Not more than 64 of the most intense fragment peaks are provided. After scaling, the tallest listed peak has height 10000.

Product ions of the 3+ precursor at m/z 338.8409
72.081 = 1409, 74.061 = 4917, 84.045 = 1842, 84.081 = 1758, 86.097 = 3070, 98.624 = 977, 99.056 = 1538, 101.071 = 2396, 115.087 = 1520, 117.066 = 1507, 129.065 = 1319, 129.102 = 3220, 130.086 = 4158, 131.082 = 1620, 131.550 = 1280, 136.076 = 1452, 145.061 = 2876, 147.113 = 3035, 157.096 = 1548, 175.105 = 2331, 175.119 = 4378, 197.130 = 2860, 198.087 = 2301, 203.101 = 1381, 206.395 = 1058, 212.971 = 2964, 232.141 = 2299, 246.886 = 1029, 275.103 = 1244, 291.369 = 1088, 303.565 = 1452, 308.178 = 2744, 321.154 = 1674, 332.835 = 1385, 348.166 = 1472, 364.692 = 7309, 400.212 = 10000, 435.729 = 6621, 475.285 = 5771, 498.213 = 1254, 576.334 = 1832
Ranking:
1. GSAAGGRPEGR, probability 0.99
Modifications: none
Elemental formula: C39H67N17O15
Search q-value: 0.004
Protein: ATP-binding cassette sub-family C member 6 (ABCC6, G5E626)
Location: 877-887
Organism: Bos taurus
Residues the ladder does not order: G1-S2, G5-E9
Interpreted peaks:
- imm(E-H2O), 84.045
- a2, 117.066
- b2, 145.061
- y1, 175.119
- b3-H2O, 198.087
- y2, 232.141
- precursor-H2O^3+, 332.835
- y7^2+, 364.692
- y8^2+, 400.212
- y9^2+, 435.729

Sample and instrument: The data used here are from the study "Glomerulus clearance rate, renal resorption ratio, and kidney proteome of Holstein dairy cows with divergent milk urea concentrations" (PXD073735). Organism: Bos taurus. Peptides were produced with trypsin as the protease. The instrument in this experiment was Q Exactive HF.